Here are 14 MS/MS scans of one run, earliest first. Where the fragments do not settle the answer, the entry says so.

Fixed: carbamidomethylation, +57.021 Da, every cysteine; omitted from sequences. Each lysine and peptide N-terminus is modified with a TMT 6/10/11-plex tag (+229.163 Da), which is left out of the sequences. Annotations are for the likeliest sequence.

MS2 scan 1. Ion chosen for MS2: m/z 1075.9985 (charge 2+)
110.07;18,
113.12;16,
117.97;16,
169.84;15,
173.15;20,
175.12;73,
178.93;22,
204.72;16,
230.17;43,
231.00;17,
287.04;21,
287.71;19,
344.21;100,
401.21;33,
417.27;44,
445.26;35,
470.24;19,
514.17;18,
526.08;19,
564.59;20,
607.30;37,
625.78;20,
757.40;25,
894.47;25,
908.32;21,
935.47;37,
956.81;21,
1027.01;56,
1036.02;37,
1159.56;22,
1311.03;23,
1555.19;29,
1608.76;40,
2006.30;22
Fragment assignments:
mz,ion
344.21,b1
175.12,y1
1027.01,parent-H3PO4^2
417.27,a2
230.17,tag ion
1608.76,y14-H3PO4
607.30,y5-H3PO4
935.47,y8-H3PO4
445.26,b2
401.21,y3
757.40,b5
894.47,b6
1159.56,y10-H3PO4
470.24,y4-H3PO4
110.07,immonium H
Candidate: NTPSQHSHSIQHS(ph)PER, confident
Precursor error: -1.5 ppm
Residues the ladder does not order: P3-Q5, S7-S13, P14-E15

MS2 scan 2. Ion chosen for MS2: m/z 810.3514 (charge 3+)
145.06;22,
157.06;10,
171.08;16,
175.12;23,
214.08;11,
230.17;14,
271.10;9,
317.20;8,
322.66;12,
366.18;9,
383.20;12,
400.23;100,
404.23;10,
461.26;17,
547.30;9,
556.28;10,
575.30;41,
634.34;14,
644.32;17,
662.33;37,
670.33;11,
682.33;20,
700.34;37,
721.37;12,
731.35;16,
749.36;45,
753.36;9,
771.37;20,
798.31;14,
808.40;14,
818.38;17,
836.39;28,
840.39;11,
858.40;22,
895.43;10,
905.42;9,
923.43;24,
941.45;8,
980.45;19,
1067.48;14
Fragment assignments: no assignments
Candidate: no confident match

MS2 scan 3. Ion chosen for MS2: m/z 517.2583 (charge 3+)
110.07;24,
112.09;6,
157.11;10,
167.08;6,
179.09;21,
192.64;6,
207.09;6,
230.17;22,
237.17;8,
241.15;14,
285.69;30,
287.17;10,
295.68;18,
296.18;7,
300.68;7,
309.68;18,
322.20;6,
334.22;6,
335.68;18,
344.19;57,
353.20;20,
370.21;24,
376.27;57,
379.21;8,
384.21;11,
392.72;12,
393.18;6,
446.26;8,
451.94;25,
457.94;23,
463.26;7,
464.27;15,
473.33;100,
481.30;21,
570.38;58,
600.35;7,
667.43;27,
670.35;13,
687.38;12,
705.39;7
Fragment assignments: no assignments
Candidate: none found

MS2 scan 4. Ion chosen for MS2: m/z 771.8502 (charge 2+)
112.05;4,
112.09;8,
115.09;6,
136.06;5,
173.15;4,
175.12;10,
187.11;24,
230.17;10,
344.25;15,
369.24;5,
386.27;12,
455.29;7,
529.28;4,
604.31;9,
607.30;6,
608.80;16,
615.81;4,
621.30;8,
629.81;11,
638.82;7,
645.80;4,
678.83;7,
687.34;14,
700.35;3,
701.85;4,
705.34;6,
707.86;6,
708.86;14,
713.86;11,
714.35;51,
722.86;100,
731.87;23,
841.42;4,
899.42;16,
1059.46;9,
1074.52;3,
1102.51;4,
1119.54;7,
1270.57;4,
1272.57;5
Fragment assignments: no assignments
Candidate: no reliable match

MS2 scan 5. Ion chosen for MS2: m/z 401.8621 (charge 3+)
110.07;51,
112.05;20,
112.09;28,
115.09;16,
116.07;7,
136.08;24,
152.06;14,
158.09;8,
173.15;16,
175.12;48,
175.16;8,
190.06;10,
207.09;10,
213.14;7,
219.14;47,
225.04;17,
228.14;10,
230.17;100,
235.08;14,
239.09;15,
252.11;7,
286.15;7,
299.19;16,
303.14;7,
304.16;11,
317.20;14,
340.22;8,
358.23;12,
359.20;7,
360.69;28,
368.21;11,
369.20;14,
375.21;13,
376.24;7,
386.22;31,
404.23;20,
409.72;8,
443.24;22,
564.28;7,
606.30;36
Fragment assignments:
mz,ion
230.17,tag ion
175.12,y1
606.30,y4-NH3
386.22,b2-H3PO4
360.69,y5^2
112.09,immonium R-NH3
136.08,immonium Y
443.24,y3-NH3
317.20,b1
369.20,parent-H3PO4^3
304.16,y2
158.09,y1-NH3
286.15,y2-H2O
Candidate: SS(ph)PYRER, leaning; S(ph)SPYRER, doubtful
The peaks do not settle the modification site.

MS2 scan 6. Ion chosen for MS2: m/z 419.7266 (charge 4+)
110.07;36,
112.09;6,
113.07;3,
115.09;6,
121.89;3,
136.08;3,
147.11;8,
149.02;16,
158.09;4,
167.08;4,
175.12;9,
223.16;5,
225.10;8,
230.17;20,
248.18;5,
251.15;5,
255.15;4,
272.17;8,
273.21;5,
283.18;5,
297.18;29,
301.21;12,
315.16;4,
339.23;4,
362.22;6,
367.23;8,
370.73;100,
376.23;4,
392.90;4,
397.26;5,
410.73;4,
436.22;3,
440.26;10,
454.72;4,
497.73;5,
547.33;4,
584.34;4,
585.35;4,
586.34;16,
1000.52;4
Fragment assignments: no assignments
Candidate: no peptide assigned

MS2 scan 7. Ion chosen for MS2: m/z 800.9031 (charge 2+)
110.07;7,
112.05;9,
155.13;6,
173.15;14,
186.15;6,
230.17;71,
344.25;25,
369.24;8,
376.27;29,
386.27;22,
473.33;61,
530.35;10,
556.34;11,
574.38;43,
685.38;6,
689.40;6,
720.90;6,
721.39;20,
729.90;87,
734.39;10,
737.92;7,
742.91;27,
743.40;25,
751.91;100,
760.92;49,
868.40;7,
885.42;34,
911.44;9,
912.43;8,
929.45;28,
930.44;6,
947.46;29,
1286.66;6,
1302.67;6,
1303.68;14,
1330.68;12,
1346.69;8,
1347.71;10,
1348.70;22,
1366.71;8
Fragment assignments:
mz,ion
751.91,parent-H3PO4^2
230.17,tag ion
473.33,y2
574.38,y3
376.27,y1
929.45,b6-H3PO4
386.27,b1
556.34,b3-H3PO4
689.40,y4
685.38,b4-H3PO4
Candidate: RTS(ph)EEDTPK, leaning; RT(ph)SEEDTPK, doubtful; RTSEEDT(ph)PK, doubtful
The peaks do not settle the modification site.

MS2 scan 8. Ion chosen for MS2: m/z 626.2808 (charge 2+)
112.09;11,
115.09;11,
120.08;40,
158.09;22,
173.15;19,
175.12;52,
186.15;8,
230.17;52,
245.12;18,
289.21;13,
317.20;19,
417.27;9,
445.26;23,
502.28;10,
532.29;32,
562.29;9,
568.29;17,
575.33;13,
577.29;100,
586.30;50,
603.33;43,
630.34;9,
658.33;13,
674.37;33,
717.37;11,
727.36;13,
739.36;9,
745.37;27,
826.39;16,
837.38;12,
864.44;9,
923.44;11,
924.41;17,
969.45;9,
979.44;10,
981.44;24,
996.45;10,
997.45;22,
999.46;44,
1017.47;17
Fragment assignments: no assignments
Candidate: not identified

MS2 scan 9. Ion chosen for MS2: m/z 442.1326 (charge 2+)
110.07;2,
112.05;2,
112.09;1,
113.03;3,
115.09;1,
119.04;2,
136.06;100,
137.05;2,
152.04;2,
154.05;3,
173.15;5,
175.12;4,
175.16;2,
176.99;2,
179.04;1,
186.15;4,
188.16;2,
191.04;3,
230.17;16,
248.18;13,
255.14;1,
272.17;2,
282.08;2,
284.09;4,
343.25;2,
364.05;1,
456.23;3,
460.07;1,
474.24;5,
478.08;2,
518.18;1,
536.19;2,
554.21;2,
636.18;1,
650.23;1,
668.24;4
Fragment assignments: no assignments
Candidate: no confident match

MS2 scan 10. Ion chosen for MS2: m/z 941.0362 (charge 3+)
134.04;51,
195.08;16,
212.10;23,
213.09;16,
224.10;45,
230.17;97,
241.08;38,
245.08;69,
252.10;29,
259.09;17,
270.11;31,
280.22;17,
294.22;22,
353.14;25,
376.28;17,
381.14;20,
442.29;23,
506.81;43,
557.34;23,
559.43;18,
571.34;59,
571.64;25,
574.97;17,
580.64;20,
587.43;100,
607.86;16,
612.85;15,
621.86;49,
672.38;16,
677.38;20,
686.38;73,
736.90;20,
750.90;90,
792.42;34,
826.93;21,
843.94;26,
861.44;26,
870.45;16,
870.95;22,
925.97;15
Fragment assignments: no assignments
Candidate: unidentified

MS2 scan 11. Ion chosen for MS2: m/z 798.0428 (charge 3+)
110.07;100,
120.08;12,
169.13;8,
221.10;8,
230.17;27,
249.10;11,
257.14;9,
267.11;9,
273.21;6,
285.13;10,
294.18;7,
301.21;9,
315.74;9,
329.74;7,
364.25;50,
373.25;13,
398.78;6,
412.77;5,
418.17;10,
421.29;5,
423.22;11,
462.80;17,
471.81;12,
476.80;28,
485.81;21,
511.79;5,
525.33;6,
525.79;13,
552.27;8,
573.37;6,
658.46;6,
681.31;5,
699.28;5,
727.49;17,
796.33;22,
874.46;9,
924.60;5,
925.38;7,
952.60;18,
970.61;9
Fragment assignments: no assignments
Candidate: unidentified

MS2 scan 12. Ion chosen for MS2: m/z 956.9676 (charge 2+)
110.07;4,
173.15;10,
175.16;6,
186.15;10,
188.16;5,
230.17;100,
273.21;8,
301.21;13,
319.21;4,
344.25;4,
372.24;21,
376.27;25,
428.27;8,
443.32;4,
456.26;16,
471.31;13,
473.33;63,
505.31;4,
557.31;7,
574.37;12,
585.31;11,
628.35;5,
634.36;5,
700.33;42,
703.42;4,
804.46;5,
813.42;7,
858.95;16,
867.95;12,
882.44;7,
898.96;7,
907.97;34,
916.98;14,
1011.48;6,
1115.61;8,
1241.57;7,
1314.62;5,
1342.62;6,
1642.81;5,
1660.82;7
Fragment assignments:
mz,ion
230.17,tag ion
907.97,parent-H3PO4^2
376.27,y1
456.26,b2
585.31,b3
428.27,a2
557.31,a3
813.42,b5
634.36,y3
505.31,y2
Candidate: EPEEVERT(ph)EEK, leaning

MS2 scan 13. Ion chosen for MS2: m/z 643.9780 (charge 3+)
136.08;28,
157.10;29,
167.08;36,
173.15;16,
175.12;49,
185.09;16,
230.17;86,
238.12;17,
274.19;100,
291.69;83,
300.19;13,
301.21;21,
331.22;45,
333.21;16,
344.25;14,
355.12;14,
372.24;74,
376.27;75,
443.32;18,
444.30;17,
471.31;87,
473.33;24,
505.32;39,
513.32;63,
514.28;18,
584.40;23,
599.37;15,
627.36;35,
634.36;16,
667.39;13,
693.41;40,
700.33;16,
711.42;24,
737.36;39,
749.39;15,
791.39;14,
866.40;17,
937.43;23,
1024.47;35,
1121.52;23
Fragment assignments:
mz,ion
274.19,y2
230.17,tag ion
513.32,b3-H3PO4
175.12,y1
331.22,b1
737.36,y6
1024.47,y9
136.08,immonium Y
711.42,b5-H3PO4
1121.52,y10
937.43,y8
444.30,b2
866.40,y7
791.39,b5-H2O
Candidate: TLS(ph)PTPSAEGYQDVR, confident
Precursor error: +2.0 ppm
Residues the ladder does not order: S3-T5, G10-D13

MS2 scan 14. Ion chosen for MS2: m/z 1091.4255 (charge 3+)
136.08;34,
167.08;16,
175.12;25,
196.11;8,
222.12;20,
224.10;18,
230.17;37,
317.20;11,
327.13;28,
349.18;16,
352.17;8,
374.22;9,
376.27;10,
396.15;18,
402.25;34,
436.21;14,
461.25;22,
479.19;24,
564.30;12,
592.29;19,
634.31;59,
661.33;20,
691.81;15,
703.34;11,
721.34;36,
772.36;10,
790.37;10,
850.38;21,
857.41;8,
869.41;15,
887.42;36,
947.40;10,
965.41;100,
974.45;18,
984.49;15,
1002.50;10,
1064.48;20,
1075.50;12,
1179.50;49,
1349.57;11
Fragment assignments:
mz,ion
965.41,b7
634.31,y6
1179.50,b9
230.17,tag ion
721.34,b5
887.42,y9-H3PO4
136.08,immonium Y
327.13,int(PGGD)
175.12,y1
461.25,b3
850.38,b6
1064.48,b8
592.29,b4
974.45,y10-H3PO4
349.18,y3
436.21,y4
1075.50,y11-H3PO4
564.30,a4
317.20,b1
1349.57,b11-H3PO4
947.40,b7-H2O
790.37,y8-H3PO4
374.22,b2
352.17,y7-H3PO4^2
Candidate: SGSMEEDVDTS(ph)PGGDYYTSPSS(ph)PTSSSR, leaning; SGSMEEDVDTSPGGDY(ph)YTSPSS(ph)PTSSSR, doubtful; SGSMEEDVDTSPGGDYY(ph)TSPSS(ph)PTSSSR, doubtful; SGSMEEDVDT(ph)SPGGDYYTSPSS(ph)PTSSSR, doubtful
The peaks do not settle the modification site.

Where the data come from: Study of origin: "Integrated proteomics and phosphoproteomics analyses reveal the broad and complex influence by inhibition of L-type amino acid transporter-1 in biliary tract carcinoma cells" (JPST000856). Material from Homo sapiens was analysed. The sample: strain: HuCCT1; material: biliary tract cancer cells; extract: IMAC phosphopeptide enrichment. Digestion protease: trypsin. The peptides were measured on Q Exactive.